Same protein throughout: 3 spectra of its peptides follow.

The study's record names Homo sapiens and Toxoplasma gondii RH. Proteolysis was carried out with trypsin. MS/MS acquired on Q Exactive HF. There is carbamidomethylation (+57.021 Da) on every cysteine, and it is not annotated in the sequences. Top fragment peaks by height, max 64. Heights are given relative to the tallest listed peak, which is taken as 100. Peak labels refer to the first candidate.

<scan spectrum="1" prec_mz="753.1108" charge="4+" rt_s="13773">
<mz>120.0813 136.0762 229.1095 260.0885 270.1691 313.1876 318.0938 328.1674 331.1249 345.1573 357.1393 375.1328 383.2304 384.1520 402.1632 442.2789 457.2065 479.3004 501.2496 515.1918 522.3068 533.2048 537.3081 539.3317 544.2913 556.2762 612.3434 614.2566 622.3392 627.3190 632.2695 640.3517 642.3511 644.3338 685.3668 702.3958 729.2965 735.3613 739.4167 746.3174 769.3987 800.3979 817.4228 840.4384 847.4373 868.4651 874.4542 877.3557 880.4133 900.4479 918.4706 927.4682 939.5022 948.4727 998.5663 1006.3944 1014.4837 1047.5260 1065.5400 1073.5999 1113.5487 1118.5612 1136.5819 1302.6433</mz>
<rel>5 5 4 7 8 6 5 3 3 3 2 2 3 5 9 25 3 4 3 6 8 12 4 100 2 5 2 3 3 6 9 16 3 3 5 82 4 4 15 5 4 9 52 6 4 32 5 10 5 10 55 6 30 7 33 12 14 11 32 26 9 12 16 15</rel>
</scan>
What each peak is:
m/z 442.28: y4
m/z 539.33: y5 +P
m/z 270.17: y5 2+
m/z 702.40: y6 +Y
m/z 817.42: y7 +D
m/z 918.47: y8 +T
m/z 1065.54: y9 +F
m/z 1136.58: y10 +A
m/z 260.09: b3 +SGD
m/z 331.12: b4 +A
m/z 402.16: b5 +A
m/z 533.20: b6 +M
m/z 632.27: b7 +V
m/z 746.32: b8 +N
m/z 877.36: b9 +M
m/z 1006.39: b10 +E
m/z 522.31: y5-NH3
m/z 685.37: y6-NH3
m/z 800.40: y7-NH3
m/z 1047.53: y9-H2O
m/z 1118.56: y10-H2O
m/z 384.15: b5-H2O
m/z 515.19: b6-H2O
m/z 614.26: b7-H2O
m/z 729.30: b8-NH3
m/z 313.19: int PSK
m/z 328.17: int PMV
m/z 345.16: int MVN
m/z 375.13: int NME
m/z 627.32: int PMVVEA
m/z 640.35: int PSKPMV
m/z 120.08: F immonium
m/z 136.08: Y immonium
Likeliest peptide: SGDAAMVNMEPSKPMVVEAFTDYPPLGR
Reliability: 99%

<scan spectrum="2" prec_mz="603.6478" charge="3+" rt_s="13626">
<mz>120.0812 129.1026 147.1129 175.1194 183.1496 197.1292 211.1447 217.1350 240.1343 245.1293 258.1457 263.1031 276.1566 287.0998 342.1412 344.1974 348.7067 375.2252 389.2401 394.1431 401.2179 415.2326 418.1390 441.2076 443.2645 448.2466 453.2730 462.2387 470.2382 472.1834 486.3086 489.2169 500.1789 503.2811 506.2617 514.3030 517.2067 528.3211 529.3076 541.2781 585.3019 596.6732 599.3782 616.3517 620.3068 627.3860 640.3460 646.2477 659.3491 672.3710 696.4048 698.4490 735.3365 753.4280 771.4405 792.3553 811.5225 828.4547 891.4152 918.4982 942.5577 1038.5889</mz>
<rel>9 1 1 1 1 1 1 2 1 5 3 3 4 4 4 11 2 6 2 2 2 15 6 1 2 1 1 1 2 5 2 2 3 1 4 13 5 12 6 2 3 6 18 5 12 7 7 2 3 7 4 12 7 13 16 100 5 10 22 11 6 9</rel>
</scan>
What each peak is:
m/z 147.11: y1 +K
m/z 276.16: y2 +E
m/z 375.23: y3 +V
m/z 506.26: y4 +M
m/z 620.31: y5 +N
m/z 735.34: y6 +D
m/z 792.36: y7 +G
m/z 891.42: y8 +V
m/z 197.13: b2 +VP
m/z 344.20: b3 +F
m/z 443.26: b4 +V
m/z 514.30: b5 +A
m/z 627.39: b6 +I
m/z 771.44: b8 +SG
m/z 918.50: b9 +F
m/z 129.10: y1-H2O
m/z 258.15: y2-H2O
m/z 696.40: b7-H2O
m/z 753.43: b8-H2O
m/z 486.31: a5
m/z 217.14: int PF-CO
m/z 245.13: int PF
m/z 287.10: int GDN
m/z 415.23: int PFVA
m/z 418.14: int GDNM
m/z 528.32: int PFVAI
m/z 120.08: F immonium
Likeliest peptide: VPFVAISGFVGDNMVEK
Reliability: 99%

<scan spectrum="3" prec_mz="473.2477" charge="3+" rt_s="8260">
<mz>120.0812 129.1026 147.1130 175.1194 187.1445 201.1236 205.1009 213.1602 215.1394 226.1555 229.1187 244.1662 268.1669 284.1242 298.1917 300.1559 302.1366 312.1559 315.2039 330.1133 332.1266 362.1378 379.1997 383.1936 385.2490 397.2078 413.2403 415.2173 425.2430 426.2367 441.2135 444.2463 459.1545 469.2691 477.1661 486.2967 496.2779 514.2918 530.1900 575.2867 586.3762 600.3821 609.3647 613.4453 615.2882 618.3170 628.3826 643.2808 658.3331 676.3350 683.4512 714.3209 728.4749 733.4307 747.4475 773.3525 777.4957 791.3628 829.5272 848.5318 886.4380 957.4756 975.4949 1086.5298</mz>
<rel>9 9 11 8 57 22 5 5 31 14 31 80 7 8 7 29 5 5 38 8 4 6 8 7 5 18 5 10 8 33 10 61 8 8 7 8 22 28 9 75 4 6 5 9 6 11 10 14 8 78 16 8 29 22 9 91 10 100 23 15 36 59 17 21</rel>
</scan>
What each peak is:
m/z 147.11: y1 +K
m/z 244.17: y2 +P
m/z 315.20: y3 +A
m/z 444.25: y4 +E
m/z 575.29: y5 +M
m/z 676.34: y6 +T
m/z 791.36: y7 +D
m/z 215.14: b2 +TL
m/z 514.29: b5 +VEA
m/z 129.10: y1-H2O
m/z 226.16: y2-H2O
m/z 426.24: y4-H2O
m/z 773.35: y7-H2O
m/z 886.44: y8-H2O
m/z 957.48: y9-H2O
m/z 425.24: b4-H2O
m/z 496.28: b5-H2O
m/z 609.36: b6-H2O
m/z 187.14: a2
m/z 486.30: a5
m/z 201.12: int VE-CO
m/z 213.16: int LV
m/z 229.12: int VE
m/z 300.16: int VEA
m/z 332.13: int MEA
m/z 362.14: int TME
m/z 413.24: int LVEA
m/z 477.17: int DTME
Likeliest peptide: TLVEALDTMEAPK
Reliability: 99%

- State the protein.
  Elongation factor 1-alpha (BN1205_013060, A0A0F7US18, Toxoplasma gondii).

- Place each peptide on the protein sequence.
  VPFVAISGFVGDNMVEK (186-202), TLVEALDTMEAPK (213-225), SGDAAMVNMEPSKPMVVEAFTDYPPLGR (382-409).

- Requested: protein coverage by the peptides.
  Residues covered: 58; residues in the protein: 448; coverage: 13%.